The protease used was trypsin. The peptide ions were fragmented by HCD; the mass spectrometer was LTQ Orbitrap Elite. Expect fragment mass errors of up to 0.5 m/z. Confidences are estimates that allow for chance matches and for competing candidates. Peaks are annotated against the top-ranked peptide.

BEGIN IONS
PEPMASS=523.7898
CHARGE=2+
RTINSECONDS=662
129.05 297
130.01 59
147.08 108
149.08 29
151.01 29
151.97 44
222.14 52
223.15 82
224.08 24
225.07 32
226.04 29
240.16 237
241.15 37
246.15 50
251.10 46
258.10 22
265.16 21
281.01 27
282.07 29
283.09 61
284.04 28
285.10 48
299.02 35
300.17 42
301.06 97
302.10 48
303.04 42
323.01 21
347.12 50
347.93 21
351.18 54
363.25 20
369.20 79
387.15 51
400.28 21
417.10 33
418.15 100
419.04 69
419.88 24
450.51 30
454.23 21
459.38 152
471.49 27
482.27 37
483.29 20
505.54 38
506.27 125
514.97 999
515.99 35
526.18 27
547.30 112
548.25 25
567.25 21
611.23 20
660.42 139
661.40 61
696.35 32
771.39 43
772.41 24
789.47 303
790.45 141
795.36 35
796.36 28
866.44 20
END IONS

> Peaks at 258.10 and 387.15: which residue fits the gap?
Gap: 129.05 | Match: glutamate (E) | Residue mass: 129.04

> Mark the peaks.
147.08 y1; 246.15 y2; 347.12 y3; 418.15 y4; 547.30 y5; 660.42 y6; 789.47 y7; 459.38 y8²⁺; 258.10 b2; 387.15 b3; 129.05 y1-H2O; 400.28 y4-H2O; 771.39 y7-H2O; 240.16 b2-H2O; 369.20 b3-H2O; 482.27 b4-H2O; 611.23 b5-H2O; 514.97 precursor-H2O²⁺; 548.25 y5 isotope; 661.40 y6 isotope; 790.45 y7 isotope

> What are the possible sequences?
* EKELEATVK (0.99)

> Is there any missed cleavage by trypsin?
1, after K2.

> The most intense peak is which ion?
m/z 514.97: precursor-H2O²⁺, the whole peptide after loss of water.

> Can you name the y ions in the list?
y1, y2, y3, y4, y5, y6, y7 and y8.

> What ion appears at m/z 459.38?
The ion y8²⁺ accounts for m/z 459.38: the last 8 residues (KELEATVK), charge 2+.